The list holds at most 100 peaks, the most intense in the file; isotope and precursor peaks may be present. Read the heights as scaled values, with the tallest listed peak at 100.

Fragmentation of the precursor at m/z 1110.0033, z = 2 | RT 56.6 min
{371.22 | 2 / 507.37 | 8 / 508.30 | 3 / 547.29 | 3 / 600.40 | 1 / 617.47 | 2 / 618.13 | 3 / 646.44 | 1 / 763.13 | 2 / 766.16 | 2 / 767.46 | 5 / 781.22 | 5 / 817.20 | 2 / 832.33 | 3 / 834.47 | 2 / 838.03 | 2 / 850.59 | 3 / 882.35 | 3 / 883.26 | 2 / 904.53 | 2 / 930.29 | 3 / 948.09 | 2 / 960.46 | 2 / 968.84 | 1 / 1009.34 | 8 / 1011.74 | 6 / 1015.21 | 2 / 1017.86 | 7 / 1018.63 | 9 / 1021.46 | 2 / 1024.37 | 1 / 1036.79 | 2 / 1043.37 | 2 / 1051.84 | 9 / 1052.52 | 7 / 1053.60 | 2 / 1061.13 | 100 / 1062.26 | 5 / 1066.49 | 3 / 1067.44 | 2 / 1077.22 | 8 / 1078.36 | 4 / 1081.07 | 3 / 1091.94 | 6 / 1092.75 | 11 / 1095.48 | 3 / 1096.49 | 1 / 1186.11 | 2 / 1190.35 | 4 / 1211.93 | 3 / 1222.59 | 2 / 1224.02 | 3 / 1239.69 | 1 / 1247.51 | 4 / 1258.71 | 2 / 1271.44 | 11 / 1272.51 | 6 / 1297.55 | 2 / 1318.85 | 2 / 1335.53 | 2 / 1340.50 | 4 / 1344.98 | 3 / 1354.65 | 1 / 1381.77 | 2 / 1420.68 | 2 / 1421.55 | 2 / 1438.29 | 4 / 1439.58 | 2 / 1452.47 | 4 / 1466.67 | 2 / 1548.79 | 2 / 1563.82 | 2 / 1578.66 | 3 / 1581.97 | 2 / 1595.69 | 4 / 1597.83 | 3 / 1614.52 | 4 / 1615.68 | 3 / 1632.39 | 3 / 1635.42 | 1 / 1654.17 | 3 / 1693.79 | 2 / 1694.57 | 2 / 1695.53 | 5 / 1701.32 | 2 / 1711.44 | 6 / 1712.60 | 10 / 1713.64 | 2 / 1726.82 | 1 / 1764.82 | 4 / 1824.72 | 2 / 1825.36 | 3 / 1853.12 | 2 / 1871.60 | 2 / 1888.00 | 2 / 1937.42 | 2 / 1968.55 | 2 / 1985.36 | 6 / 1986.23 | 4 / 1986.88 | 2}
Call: SPPLLGSES[Phospho]PYEDFLSADSK (prob. 0.98)
Chemical formula: C95H144N21O38P; Calculated monoisotopic mass: 2217.9719 Da; Mass error: +9.1 ppm; Bonds covered: 7 of 19; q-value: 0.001; Source protein: Microtubule-associated protein 1B (Map1b, P14873); Position in protein: 1395-1414; Taxon: Mus musculus; Order not shown by the fragments: P2-L5, G6-E8, P10-E12, F14-L15, S16-K20
Interpreted peaks: 547.29 b6-18 | 767.46 y7 | 781.22 b8 | 882.35 y8 | 883.26 y8 13C | 930.29 b9-18 | 1061.13 p-98^2 | 1066.49 y19^2 | 1190.35 b11-18 | 1271.44 y11 | 1272.51 y11 13C | 1340.50 y12-98 | 1421.55 y12-17 | 1452.47 b13 | 1614.52 b15-98 | 1615.68 b15-98 13C | 1711.44 y15 | 1712.60 b15 | 1713.64 b15 13C

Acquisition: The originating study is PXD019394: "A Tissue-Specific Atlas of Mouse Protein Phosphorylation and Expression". The sample was prepared from Mus musculus. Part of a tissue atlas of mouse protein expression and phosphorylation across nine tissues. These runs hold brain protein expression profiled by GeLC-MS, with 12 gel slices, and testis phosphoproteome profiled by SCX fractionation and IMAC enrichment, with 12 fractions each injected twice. The sample: run type: fraction series; material: testis; extract: phosphopeptides, SCX-IMAC enrichment; fraction: 3. Protease used: trypsin. Instrument: LTQ Orbitrap; fragmentation: CID. Fragment masses are of low resolution, good to about 0.5 m/z.